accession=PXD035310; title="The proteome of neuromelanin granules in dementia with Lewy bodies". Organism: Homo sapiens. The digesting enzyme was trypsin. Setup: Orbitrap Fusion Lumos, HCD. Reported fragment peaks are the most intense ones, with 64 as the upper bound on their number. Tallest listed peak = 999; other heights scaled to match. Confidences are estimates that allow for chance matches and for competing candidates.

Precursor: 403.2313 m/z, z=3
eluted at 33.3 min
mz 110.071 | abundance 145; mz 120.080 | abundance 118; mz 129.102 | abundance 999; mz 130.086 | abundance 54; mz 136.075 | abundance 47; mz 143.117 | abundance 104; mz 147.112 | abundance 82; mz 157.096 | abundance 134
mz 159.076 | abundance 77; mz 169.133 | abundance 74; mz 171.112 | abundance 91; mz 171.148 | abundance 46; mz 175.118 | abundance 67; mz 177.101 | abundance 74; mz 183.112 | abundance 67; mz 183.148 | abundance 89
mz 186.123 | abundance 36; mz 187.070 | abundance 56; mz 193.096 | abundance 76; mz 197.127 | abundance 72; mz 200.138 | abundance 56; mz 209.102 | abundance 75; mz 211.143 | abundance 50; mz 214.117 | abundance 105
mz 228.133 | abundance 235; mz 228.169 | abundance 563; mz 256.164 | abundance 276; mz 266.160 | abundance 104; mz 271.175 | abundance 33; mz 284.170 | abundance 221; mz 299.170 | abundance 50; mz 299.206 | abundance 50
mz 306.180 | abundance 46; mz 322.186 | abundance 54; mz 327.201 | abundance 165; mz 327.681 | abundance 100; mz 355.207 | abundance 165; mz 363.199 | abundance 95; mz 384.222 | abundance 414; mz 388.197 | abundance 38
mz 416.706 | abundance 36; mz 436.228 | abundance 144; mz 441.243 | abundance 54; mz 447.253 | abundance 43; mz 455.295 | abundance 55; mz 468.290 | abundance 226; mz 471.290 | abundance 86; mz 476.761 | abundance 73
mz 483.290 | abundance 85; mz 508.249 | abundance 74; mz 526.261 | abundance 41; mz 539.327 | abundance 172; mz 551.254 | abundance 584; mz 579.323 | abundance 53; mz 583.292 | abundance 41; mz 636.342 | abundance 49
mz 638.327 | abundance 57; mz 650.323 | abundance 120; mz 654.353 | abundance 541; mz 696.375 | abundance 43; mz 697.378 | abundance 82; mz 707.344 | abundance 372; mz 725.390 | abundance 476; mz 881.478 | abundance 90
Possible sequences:
1. [Carbamidomethyl]-ALGSLPSGLAHK - 35%
2. something else - 65%
Identified fragments: 110.071 immonium H; 129.102 y_1-H2O+; 130.086 y_1-NH3+; 147.112 y_1+; 266.160 y_2-H2O+; 271.175 a_3+; 284.170 y_2+; 299.170 b_3+; 355.207 y_3+; 468.290 y_4+